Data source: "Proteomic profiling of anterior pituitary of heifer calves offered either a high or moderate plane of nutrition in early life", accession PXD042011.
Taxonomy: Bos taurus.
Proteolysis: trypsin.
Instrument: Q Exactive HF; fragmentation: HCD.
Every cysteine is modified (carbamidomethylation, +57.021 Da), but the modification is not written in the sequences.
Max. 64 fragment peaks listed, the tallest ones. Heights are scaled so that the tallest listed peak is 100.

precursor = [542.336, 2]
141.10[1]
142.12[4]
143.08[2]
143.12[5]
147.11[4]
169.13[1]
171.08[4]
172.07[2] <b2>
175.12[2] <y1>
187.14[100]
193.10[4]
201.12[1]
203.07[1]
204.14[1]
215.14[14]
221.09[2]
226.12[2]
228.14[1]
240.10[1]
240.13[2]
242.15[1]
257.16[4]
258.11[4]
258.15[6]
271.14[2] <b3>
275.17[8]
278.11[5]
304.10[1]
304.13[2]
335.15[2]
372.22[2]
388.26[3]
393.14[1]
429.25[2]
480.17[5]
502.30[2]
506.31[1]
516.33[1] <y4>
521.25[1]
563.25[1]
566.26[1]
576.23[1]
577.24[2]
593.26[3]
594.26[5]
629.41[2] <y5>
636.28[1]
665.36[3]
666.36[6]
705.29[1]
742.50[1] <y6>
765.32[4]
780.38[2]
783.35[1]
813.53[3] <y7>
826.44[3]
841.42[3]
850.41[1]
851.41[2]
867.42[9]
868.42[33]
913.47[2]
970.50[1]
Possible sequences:
* NGVALIVNKR | 45%
* NGVAIIVNKR | 45%
These differ only by I and L, which have the same mass.